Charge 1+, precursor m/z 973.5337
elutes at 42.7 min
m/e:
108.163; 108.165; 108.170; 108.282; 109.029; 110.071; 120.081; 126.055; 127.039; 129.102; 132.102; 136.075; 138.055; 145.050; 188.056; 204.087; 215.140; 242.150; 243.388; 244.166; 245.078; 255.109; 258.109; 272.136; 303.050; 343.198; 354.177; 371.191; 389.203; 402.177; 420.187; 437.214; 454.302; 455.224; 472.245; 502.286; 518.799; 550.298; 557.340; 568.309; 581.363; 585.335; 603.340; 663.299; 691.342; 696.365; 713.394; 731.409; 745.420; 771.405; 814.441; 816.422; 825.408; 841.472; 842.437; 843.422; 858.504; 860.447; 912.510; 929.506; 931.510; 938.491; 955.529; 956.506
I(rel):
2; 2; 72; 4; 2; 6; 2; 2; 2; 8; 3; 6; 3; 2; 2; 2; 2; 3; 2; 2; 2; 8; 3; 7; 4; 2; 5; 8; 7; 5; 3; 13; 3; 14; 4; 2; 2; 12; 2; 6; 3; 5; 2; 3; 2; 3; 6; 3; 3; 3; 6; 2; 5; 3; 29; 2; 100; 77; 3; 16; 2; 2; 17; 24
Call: DRVTIQEL
Match confidence: 99%
PTMs: none
Calculated monoisotopic mass: 972.5240 Da
Error: +2.5 ppm
Intensity explained: 46%
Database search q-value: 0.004
From protein: Beclin-1 (BECN1, Q14457)
Protein positions: 35-42
Species: Homo sapiens
Measured neutral mass: 972.526 Da
Order not shown by the fragments: none
Assigned peaks:
m/z 132.102: y1
m/z 215.140: int TI
m/z 242.150: int IQ
m/z 258.109: int QE
m/z 272.136: b2
m/z 343.198: int TIQ
m/z 371.191: y3-18
m/z 389.203: y3
m/z 455.224: b4-17
m/z 502.286: y4
m/z 557.340: a5
m/z 568.309: b5-17
m/z 585.335: b5
m/z 603.340: y5
m/z 696.365: b6-17
m/z 713.394: b6
m/z 814.441: a7
m/z 825.408: b7-17
m/z 841.472: y7-17
m/z 842.437: b7
m/z 858.504: y7
m/z 955.529: prec-18
m/z 956.506: prec-17

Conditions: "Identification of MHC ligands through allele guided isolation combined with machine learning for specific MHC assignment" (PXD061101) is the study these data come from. In terms of species, the sample is from Homo sapiens. Digestion protocol: none (no protease). Instrument: Q Exactive; fragmentation: HCD.